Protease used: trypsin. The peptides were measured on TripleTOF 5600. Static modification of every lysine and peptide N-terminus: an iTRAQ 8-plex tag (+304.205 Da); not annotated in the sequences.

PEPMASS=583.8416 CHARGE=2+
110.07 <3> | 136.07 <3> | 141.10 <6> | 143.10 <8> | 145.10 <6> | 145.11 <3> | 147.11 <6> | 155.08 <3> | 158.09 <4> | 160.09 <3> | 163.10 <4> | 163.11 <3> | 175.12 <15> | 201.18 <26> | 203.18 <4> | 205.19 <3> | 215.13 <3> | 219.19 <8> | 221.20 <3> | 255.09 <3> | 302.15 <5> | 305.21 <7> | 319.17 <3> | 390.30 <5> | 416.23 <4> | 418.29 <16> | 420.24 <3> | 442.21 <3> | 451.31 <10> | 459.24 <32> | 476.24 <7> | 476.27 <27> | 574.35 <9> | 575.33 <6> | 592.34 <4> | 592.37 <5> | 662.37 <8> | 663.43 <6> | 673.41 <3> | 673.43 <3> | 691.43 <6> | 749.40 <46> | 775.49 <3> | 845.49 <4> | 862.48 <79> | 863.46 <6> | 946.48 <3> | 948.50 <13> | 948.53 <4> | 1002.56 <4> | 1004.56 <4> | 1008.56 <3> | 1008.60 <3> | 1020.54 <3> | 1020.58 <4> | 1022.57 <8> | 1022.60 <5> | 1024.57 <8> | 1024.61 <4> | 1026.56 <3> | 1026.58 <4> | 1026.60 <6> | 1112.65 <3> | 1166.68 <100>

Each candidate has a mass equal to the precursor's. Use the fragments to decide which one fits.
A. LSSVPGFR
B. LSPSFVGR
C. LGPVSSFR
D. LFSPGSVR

Option A. Matching the b and y ions to the spectrum gives 9 for A, 4 for B, 4 for C and 3 for D.

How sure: 99%
Peak identities: 158.09 y1-NH3; 175.12 y1; 302.15 internal-PGF; 390.30 a1; 418.29 b1; 459.24 y4-NH3; 476.27 y4; 574.35 b3-H2O; 575.33 y5; 592.37 b3; 662.37 y6; 673.43 b4-H2O; 691.43 b4; 749.40 y7; 845.49 b6